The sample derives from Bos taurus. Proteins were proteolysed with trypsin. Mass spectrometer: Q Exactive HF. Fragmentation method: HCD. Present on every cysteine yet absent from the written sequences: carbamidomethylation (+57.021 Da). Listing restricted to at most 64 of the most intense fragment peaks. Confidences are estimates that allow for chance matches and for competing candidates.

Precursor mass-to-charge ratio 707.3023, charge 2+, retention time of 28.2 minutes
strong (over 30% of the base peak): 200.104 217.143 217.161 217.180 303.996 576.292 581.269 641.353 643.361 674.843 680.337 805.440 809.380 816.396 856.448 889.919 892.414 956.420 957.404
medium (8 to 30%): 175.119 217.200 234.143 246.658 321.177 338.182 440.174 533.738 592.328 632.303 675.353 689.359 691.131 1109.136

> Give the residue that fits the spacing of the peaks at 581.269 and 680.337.
Spacing 99.068 -> valine (V), residue mass 99.068.

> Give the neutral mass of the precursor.
1412.590 Da, obtained as 2 × (m/z − 1.00728).

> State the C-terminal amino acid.
Arginine, written R.

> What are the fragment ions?
ion	m/z
y_1	175.119
y_2	338.182
y_4	581.269
y_5	680.337
y_6	809.380
y_7	956.420
y_7-64	892.414
y_8-18^2	533.738
b_4-18	440.174

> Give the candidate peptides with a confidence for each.
EEAQM[Oxidation]EVDQYR
Chance of being right: 99%

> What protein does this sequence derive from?
V-type proton ATPase subunit G 2 (ATP6V1G2, Q0VCV6), residues 38 to 48.

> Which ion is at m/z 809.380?
m/z 809.380: y_6, the last 6 residues (EVDQYR), charge 1+.